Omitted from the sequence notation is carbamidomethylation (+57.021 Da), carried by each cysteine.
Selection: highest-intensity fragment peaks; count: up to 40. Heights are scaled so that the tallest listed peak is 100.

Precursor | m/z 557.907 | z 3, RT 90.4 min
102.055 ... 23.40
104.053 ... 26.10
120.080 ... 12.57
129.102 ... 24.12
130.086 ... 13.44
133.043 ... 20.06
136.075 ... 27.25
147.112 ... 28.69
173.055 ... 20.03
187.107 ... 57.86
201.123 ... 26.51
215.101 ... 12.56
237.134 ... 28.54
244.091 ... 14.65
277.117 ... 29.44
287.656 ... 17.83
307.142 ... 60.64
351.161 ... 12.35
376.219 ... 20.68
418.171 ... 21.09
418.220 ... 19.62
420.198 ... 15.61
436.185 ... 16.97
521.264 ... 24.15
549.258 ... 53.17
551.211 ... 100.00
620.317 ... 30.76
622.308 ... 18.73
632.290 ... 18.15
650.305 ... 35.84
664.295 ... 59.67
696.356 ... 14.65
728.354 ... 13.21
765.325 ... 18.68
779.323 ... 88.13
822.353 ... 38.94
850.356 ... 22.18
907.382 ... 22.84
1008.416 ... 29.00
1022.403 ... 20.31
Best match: GRGFMTN[Deamidated]GADIDECK (0.99)
Modified residues: deamidation on N7
Molecular formula: C67H106N20O26S2
Monoisotopic mass: 1670.7029 Da
Share of listed intensity explained: 73%
Bonds covered: 11 of 14
Taxon: Homo sapiens
Identified fragments: 102.06 = Imm-E, 104.05 = Imm-M, 120.08 = Imm-F, 129.10 = y1-H2O+, 130.09 = y1-NH3+, 133.04 = Imm-C(cam), 147.11 = y1+, 173.06 = internal N[Deamidated]G, 244.09 = internal N[Deamidated]GA, 307.14 = y2+, 418.17 = y3-H2O+, 418.22 = b4+, 436.19 = y3+, 521.26 = a5+, 549.26 = b5+, 551.21 = y4+, 622.31 = a6+, 632.29 = b6-H2O+, 650.31 = b6+, 664.30 = y5+, 765.33 = b7+, 779.32 = y6+, 822.35 = b8+, 850.36 = y7+, 907.38 = y8+, 1008.42 = b10+, 1022.40 = y9+

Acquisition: Sampled organism(s): Homo sapiens. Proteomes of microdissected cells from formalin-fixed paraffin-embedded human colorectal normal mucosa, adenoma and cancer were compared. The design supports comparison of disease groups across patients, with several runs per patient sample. Experimental condition: material: colorectal tissue, microdissected cells (FFPE); clinical group: normal mucosa. Fragmented using HCD.